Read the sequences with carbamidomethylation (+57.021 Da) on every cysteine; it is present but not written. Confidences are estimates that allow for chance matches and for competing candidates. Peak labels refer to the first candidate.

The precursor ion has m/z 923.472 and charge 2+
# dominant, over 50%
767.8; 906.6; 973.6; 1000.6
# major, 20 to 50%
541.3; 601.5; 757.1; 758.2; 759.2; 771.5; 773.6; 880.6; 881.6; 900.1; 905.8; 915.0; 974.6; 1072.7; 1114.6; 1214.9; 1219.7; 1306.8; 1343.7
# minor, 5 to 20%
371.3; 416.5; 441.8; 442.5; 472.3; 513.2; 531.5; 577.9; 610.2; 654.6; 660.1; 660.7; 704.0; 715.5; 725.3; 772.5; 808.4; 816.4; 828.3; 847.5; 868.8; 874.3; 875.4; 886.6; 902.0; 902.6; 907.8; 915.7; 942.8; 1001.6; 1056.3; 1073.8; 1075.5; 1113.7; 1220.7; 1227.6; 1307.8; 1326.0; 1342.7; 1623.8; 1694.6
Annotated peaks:
mz,ion
371.3,y3
472.3,y4
601.5,y5
715.5,b7-H2O
771.5,y7
772.5,y7 iso1
915.0,p-H2O++
1000.6,y9
1001.6,y9 iso1
1075.5,b10
1113.7,y10
1114.6,b11-H2O
1214.9,y11
1227.6,b12-H2O
1342.7,y12
Best candidate: DGMSLQTLTQGLETFAK[Label:13C(6)] 99%
PTMs: a heavy SILAC label on K17; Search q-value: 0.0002; Protein: Magnesium-dependent phosphatase 1 (Mdp1, Q9D967); Position in protein: 143-159; Order taken from the database: D1-L5, T9-Q10, G11-L12, F15-K17

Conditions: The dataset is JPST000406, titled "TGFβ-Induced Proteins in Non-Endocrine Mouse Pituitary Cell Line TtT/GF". The biological source of the sample is Mus musculus. Sample conditions: strain: TtT/GF; material: cultured cells; silac mix: vehicle (light) and SB431542 TGFβ receptor I inhibitor (heavy); fraction: fraction 2. Proteins were digested with trypsin. The peptides were measured on LTQ Orbitrap. Fragments were measured at unit resolution, so match them within 0.5 m/z.